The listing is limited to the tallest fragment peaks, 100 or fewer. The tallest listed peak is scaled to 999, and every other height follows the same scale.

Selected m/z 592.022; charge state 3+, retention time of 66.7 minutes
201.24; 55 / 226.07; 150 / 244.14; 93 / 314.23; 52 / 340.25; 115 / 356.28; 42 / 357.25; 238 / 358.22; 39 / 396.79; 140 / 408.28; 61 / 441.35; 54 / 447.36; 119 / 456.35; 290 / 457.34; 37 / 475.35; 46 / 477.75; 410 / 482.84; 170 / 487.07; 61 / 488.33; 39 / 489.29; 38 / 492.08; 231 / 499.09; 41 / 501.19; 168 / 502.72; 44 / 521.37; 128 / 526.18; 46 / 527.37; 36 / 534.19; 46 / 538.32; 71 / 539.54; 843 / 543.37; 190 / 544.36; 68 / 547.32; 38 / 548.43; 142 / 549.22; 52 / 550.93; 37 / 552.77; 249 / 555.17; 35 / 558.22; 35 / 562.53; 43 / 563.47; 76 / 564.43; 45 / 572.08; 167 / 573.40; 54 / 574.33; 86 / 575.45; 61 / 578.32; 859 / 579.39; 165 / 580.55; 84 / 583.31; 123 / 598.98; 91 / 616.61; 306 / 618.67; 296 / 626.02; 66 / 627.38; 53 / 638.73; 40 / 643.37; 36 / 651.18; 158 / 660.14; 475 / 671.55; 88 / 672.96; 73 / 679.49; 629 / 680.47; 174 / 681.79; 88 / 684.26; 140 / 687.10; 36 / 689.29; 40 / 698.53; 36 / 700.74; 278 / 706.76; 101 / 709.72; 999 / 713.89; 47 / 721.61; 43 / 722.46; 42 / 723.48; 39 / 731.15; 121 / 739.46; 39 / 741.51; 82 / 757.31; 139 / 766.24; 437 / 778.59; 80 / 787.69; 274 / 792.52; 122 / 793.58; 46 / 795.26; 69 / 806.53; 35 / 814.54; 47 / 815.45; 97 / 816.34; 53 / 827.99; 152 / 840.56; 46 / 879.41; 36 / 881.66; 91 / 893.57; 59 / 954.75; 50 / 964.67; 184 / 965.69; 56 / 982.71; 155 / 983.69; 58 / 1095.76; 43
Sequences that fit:
#1 [+43.0058]-TVLVSKPITITGINFK (confidence 80%)
#2 something unlisted (confidence 20%)
Observed mass: 1773.044 Da
Labelled peaks: 244.14 is b2, 340.25 is y6++ or b3-NH3, 357.25 is b3, 358.22 is b3 isotope, 396.79 is y7++, 408.28 is y3, 441.35 is b8++, 447.36 is y8++, 456.35 is b4, 457.34 is b4 isotope, 482.84 is b9-H2O++, 492.08 is b9++, 521.37 is y4, 539.54 is b10-H2O++, 543.37 is b5, 544.36 is b5 isotope, 548.43 is b10++, 552.77 is y10++, 578.32 is y5, 579.39 is y5 isotope, 598.98 is b11++, 616.61 is y11++, 618.67 is b12-H2O++, 627.38 is b12++, 660.14 is y12++, 671.55 is b6, 679.49 is y6, 680.47 is y6 isotope, 684.26 is b13++, 709.72 is y13++, 766.24 is y14++, 792.52 is y7, 793.58 is y7 isotope, 814.54 is b15++, 815.45 is y15++, 881.66 is b8, 893.57 is y8, 964.67 is b9-H2O, 965.69 is b9-H2O isotope, 982.71 is b9, 983.69 is b9 isotope, 1095.76 is b10

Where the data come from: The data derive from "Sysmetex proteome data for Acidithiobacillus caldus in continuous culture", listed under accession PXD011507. Species sampled: Acidithiobacillus caldus. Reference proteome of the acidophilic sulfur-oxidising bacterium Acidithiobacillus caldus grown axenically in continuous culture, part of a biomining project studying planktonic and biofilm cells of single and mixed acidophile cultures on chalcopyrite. Sample details: strain: DSM 8584; genome: GCF_000175575.2; setting: axenic continuous culture, 38 °C; medium: Mackintosh basal salt medium with 5 mM potassium tetrathionate, pH 2.0. The protease here was trypsin. Which instrument and fragmentation? LTQ Orbitrap Elite and CID. Fragment m/z values are accurate only to about 0.5.